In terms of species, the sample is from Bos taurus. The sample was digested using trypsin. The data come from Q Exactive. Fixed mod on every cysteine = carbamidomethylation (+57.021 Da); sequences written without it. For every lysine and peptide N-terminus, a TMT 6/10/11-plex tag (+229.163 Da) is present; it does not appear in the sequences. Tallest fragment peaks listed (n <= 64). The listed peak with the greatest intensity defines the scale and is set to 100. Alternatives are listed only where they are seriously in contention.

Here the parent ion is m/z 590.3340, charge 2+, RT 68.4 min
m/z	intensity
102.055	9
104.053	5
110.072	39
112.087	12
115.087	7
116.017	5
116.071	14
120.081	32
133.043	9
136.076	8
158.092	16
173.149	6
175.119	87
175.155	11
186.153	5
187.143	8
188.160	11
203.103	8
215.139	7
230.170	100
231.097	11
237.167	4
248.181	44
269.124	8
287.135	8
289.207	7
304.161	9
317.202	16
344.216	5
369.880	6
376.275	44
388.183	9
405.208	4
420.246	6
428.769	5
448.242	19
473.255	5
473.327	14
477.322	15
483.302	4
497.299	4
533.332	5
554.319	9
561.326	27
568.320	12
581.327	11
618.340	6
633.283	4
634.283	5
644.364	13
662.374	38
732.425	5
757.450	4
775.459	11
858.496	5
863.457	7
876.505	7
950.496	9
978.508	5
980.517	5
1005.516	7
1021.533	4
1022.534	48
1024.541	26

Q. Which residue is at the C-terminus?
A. Arginine, R.

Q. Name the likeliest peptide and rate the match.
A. SMLTITER (prob. 99%)

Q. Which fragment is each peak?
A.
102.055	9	imm(E)
104.053	5	imm(M)
110.072	39	?
112.087	12	imm(R-17)
115.087	7	?
116.017	5	?
116.071	14	?
120.081	32	?
133.043	9	?
136.076	8	?
158.092	16	y1-17
173.149	6	?
175.119	87	y1
175.155	11	?
186.153	5	?
187.143	8	?
188.160	11	?
203.103	8	?
215.139	7	?
230.170	100	tag ion
231.097	11	?
237.167	4	?
248.181	44	?
269.124	8	?
287.135	8	y2-17
289.207	7	a1
304.161	9	y2
317.202	16	b1
344.216	5	?
369.880	6	?
376.275	44	?
388.183	9	y3-17
405.208	4	y3
420.246	6	a2
428.769	5	?
448.242	19	b2
473.255	5	?
473.327	14	?
477.322	15	?
483.302	4	?
497.299	4	?
533.332	5	a3
554.319	9	?
561.326	27	b3
568.320	12	?
581.327	11	precursor-18^2+
618.340	6	?
633.283	4	?
634.283	5	?
644.364	13	b4-18
662.374	38	b4
732.425	5	y6
757.450	4	b5-18
775.459	11	b5
858.496	5	b6-18
863.457	7	y7
876.505	7	b6
950.496	9	?
978.508	5	?
980.517	5	?
1005.516	7	?
1021.533	4	?
1022.534	48	?
1024.541	26	?

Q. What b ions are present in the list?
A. b1, b2, b3, b4, b5 and b6.